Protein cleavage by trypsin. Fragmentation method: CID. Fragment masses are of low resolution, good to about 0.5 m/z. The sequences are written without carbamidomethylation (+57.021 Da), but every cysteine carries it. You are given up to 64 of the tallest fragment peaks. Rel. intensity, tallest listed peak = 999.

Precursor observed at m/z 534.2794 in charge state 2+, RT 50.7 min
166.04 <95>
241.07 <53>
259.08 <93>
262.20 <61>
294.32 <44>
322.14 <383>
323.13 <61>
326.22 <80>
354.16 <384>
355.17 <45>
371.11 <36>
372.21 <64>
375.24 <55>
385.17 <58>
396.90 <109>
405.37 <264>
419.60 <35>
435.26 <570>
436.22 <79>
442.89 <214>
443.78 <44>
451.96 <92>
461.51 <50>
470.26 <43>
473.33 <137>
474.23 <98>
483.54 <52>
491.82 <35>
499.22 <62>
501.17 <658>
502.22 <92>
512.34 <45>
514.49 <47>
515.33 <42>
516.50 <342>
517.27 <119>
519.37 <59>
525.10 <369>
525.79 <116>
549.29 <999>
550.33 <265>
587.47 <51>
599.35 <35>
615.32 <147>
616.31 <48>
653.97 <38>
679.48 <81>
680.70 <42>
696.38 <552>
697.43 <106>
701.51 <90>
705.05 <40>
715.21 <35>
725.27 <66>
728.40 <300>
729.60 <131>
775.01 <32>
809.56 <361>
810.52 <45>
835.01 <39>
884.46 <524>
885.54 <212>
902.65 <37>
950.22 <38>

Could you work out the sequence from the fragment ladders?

The precursor is at m/z 534.2794, its charge is 2+, and its neutral mass is 1066.544 Da.

y series read C-terminus first; origin at water plus a proton (19.018):
y1 166.04: +147.02 = F
y2 322.14: +156.10 = R
y3 435.26: +113.12 = L/I
y4 549.29: +114.03 = N
y5 696.38: +147.09 = F
y6 809.56: +113.18 = L/I
Delta mass, final y ion to intact peptide (MH+): 257.99 = a gap consistent with E + E

The b ladder begins at 1.007 (a proton) and is read from the N-terminus:
b2 259.08: +258.07 = a gap consistent with E + E
b3 372.21: +113.13 = L/I
b4 519.37: +147.16 = F

Reading, N- to C-terminus: <gap 258.07>LFNLRF (unresolved stretches are given as masses). Each L may be isoleucine.

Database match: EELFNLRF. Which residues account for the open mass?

- EE: calculated 258.085, observed 258.07
Calculated mass 1066.545 Da; observed 1066.544 Da.

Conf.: 99%
Fragment ions:
  166.04 y1
  241.07 b2-H2O
  259.08 b2
  322.14 y2
  354.16 b3-H2O
  372.21 b3
  405.37 y6(2+)
  435.26 y3
  436.22 y3 M+1
  451.96 b7(2+)
  501.17 b4-H2O
  502.22 b4-H2O M+1
  519.37 b4
  525.10 p-H2O(2+)
  549.29 y4
  550.33 y4 M+1
  615.32 b5-H2O
  696.38 y5
  697.43 y5 M+1
  728.40 b6-H2O
  729.60 b6-H2O M+1
  809.56 y6
  810.52 y6 M+1
  884.46 b7-H2O
  885.54 b7-H2O M+1